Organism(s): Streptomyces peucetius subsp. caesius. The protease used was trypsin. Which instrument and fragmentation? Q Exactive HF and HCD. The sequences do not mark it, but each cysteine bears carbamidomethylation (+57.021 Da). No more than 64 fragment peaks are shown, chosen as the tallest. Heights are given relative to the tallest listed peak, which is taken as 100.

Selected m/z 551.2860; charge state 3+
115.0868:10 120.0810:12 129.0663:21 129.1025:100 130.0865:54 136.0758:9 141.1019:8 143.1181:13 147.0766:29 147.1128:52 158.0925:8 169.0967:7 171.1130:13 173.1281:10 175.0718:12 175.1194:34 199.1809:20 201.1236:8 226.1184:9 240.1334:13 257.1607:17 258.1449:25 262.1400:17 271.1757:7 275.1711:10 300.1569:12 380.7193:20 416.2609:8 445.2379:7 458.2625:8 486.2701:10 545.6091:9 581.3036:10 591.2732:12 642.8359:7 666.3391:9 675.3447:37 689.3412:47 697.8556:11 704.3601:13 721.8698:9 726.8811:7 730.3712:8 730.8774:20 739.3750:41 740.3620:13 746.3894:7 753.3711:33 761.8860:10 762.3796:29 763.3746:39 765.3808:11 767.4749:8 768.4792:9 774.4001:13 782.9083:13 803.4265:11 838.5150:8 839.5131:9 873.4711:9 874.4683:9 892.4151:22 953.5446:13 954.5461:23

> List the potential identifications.
SSGLRFDELRSEQK
Match confidence: 99%

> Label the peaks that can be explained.
F immonium (120.0810), y1-H2O (129.1025), y1-NH3 (130.0865), a2 (147.0766), y1 (147.1128), b2 (175.0718), y2-H2O (257.1607), y2-NH3 (258.1449), y2 (275.1711), y6++ (380.7193), y7++ (445.2379), internal ELRS (486.2701), p-NH3+++ (545.6091), b10++ (581.3036), b12++ (689.3412), y12-NH3++ (730.8774), b13++ (753.3711), b7 (763.3746), y13-NH3++ (774.4001), y13++ (782.9083), b8 (892.4151)

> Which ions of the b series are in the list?
b2, b7, b8, b10, b12 and b13.